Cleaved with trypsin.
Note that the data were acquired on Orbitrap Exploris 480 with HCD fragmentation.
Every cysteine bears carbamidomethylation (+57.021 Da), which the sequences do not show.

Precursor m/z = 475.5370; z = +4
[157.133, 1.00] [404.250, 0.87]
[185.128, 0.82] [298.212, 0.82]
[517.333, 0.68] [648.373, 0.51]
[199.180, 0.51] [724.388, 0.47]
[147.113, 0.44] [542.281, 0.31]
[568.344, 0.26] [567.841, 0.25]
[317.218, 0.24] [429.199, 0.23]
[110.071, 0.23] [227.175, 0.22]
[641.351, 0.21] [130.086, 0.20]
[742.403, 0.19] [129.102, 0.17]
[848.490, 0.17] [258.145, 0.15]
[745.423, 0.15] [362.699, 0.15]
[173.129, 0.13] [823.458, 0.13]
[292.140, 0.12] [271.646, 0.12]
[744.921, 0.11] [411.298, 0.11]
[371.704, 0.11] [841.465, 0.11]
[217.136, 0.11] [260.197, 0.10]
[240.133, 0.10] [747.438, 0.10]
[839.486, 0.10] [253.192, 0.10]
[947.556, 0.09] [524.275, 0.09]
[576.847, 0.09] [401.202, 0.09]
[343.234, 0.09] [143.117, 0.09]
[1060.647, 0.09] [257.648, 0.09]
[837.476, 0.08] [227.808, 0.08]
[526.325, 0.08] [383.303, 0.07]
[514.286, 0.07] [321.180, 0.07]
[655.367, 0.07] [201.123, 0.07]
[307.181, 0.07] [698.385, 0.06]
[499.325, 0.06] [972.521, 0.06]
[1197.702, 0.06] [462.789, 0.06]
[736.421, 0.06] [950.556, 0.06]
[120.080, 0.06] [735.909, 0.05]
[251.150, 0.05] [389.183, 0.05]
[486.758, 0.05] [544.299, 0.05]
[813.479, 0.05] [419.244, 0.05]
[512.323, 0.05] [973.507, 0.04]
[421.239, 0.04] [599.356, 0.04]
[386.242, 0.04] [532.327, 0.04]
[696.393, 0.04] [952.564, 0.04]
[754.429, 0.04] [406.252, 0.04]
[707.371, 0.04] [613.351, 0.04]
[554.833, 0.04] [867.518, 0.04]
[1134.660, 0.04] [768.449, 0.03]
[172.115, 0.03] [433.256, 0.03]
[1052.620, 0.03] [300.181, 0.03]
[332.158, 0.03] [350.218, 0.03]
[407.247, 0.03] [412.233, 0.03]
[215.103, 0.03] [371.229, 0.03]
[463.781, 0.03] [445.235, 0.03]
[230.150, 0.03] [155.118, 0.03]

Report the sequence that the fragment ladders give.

Precursor record: m/z 475.5370 | charge 4+ | neutral mass 1898.119 Da.

We read the y series from the C-terminus, starting from water plus a proton (19.018):
y1 147.113: +128.095 = K
y2 260.197: +113.084 = L/I
y3 317.218: +57.021 = G
y4 404.250: +87.032 = S
y5 517.333: +113.083 = L/I
y6 648.373: +131.040 = M
y7 747.438: +99.065 = V
y8 848.490: +101.052 = T
y9 947.556: +99.066 = V
y10 1060.647: +113.091 = L/I
y11 1197.702: +137.055 = H
Mass difference, last y ion to MH+: 701.42 = an unassigned stretch

b ions in order from the N-terminus, measured from a proton (1.007):
b2 185.128: +184.121 = a gap that may be A + L/I (this step gives no order)
b3 298.212: +113.084 = L/I
b4 411.298: +113.086 = L/I
b(n) 839.486: +428.188 = an unassigned stretch
b(n) 952.564: +113.078 = L/I

Given the precursor mass, the b ion at 411.298 and the y ion at 1197.702 break bonds that are 291.13 apart: a gap that may be Q + Y (this step gives no order)

These singly charged ions give only part of the sequence: {184.121}LL{291.13}HLVTVMLSGLK. L is written for L/I.

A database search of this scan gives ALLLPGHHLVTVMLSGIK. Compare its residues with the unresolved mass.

184.121: AL, 184.121 by calculation
291.13: PGH, 291.133 by calculation
The whole peptide comes to 1898.118 Da, against 1898.119 measured.

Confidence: almost certain
Explained peaks:
147.11	y1+
260.20	y2+
317.22	y3+
404.25	y4+
517.33	y5+
648.37	y6+
747.44	y7+
848.49	y8+
947.56	y9+
1060.65	y10+
1197.70	y11+
599.36	y11++
696.39	y13++
744.92	y14++
185.13	b2+
298.21	b3+
411.30	b4+
839.49	b8+
952.56	b9+
526.33	b10++
576.85	b11++
129.10	y1-H2O+
130.09	y1-NH3+
386.24	y4-H2O+
499.33	y5-H2O+
735.91	y14-H2O++
567.84	b11-H2O++
157.13	a2+
383.30	a4+
173.13	int. VT-CO
199.18	int. LL-CO
201.12	int. VT
227.18	int. LL
240.13	int. LSG-H2O
251.15	int. HL
258.15	int. LSG
292.14	int. PGH
350.22	int. HLV
371.23	int. LSGI
389.18	int. MLSG
429.20	int. PGHH
542.28	int. PGHHL
641.35	int. PGHHLV
110.07	Imm-H
568.34	b11-H2O++ M+1
745.42	y14++ M+1